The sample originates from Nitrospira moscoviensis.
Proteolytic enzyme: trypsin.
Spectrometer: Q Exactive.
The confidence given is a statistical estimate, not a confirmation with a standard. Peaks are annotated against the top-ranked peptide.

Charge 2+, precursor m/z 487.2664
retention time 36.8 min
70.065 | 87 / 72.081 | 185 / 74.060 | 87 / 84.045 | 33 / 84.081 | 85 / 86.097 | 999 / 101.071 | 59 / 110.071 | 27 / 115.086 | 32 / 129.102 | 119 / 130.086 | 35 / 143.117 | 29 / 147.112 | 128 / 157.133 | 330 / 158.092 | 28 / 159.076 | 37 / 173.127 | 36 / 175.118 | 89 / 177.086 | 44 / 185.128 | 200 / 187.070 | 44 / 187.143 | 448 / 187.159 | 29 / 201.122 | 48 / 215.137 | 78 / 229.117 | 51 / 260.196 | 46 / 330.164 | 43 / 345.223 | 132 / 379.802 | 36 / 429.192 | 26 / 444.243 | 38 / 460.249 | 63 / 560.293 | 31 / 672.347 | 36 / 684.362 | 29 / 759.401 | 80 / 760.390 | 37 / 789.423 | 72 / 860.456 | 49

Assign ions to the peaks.
72.081: imm. V
74.060: a1
86.097: imm. L/I
157.133: AL-CO internal
158.092: y1-NH3
159.076: DA-CO internal
175.118: y1
185.128: AL internal
187.070: DA internal
187.143: a2
201.122: LD-CO internal
215.137: b2
229.117: LD internal
330.164: b3
345.223: y3
460.249: y4
759.401: y7

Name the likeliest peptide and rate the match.
TLDALN[Deamidated]AVR
Probability: 98%

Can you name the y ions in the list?
y1, y3, y4 and y7.

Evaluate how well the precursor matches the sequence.
Theoretical m/z 487.2693; mass error -5.9 ppm.

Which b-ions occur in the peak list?
b2 and b3.

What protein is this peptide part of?
RNA polymerase sigma factor SigA (rpoD, A0A0K2G9K6), residues 198 to 206.